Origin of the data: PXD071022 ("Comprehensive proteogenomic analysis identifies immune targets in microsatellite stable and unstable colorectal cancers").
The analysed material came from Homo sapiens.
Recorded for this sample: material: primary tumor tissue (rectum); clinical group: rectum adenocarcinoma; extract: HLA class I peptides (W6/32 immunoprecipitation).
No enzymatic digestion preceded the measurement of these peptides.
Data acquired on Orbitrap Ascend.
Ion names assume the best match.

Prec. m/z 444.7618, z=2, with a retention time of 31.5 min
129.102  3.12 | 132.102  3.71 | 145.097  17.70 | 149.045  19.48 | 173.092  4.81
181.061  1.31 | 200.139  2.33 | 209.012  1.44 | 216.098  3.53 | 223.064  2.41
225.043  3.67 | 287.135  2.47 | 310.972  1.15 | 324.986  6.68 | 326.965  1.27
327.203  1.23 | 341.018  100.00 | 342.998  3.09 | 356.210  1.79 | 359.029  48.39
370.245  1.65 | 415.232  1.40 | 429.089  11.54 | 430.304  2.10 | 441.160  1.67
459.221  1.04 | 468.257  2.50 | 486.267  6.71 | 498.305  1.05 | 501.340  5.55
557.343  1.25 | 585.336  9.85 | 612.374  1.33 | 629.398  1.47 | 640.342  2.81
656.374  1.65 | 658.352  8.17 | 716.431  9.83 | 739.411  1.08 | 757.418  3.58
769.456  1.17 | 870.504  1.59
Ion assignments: a2 at 145.097, y7 at 716.431, b7 at 658.352, y5 at 501.340, b2 at 173.092, y1 at 132.102, b8 at 757.418, b7-18 at 640.342, int(ASQ) at 287.135, y4 at 430.304, int(AKAV) at 370.245, y6 at 629.398, int(SQAK) at 415.232, y6-17 at 612.374, y8-18 at 769.456, b8-18 at 739.411, b5 at 459.221
Plausible peptides:
- TASQAKAVL, probability 0.99
Molecular formula: C38H69N11O13
Calculated mass: 887.5076 Da
Protein: Serpin H1 (SERPINH1, P50454)